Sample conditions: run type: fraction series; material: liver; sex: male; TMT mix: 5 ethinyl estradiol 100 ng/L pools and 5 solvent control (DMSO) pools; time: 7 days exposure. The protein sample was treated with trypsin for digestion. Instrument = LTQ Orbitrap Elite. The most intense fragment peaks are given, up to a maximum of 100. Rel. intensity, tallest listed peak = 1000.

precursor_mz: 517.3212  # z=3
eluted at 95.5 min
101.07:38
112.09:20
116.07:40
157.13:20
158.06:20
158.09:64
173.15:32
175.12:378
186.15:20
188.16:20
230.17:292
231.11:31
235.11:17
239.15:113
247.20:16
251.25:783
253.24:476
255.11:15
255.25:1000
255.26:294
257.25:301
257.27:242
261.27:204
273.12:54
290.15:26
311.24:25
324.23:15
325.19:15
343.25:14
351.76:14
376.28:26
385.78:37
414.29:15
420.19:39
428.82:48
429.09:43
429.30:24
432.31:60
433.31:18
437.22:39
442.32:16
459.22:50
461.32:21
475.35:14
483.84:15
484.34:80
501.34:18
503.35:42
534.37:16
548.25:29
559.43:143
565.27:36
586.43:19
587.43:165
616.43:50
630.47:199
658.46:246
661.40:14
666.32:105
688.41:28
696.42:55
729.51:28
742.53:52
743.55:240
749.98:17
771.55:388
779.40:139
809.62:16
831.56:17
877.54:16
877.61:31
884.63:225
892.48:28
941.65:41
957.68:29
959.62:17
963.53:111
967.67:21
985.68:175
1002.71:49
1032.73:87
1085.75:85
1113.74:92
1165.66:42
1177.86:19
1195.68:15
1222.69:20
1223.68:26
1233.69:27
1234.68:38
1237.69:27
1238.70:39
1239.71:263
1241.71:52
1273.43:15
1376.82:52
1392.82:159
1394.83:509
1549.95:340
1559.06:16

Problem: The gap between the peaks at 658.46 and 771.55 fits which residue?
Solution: The gap comes to 113.09. The residue that fits is leucine or isoleucine (L/I), residue mass 113.08.

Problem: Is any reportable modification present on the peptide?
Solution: The answer is yes: a TMT 6/10/11-plex tag on the N-terminus and a TMT 6/10/11-plex tag on K1.

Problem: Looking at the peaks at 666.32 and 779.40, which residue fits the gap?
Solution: The interval measures 113.08 and matches leucine or isoleucine (L/I), residue mass 113.08.

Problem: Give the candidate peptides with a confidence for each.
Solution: (tmt)-K(tmt)AILTQFDR, almost certain, 99%

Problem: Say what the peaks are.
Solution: 175.12 (y1) | 290.15 (y2) | 437.22 (y3) | 565.27 (y4) | 666.32 (y5) | 779.40 (y6) | 892.48 (y7) | 963.53 (y8) | 587.43 (b1) | 658.46 (b2) | 771.55 (b3) | 884.63 (b4) | 985.68 (b5) | 1113.74 (b6) | 158.09 (y1-NH3) | 273.12 (y2-NH3) | 420.19 (y3-NH3) | 548.25 (y4-NH3) | 967.67 (b5-H2O) | 484.34 (b5-H2O++) | 559.43 (a1) | 630.47 (a2) | 743.55 (a3) | 957.68 (a5) | 1085.75 (a6) | 1549.95 (parent) | 101.07 (immonium Q) | 112.09 (immonium R-NH3) | 230.17 (intact tag)

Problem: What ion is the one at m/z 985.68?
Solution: m/z 985.68 is assigned as b5, that is, the first 5 residues (KAILT), charge 1+.

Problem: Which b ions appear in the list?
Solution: b1, b2, b3, b4, b5 and b6.

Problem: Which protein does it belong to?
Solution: Flavin-containing monooxygenase (A0A3Q2DQ20), residues 450 to 458 (not unique: other genes encoding it, 1).

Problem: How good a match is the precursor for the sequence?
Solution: Taking 517.3204 as the calculated m/z, the error equals +1.6 ppm.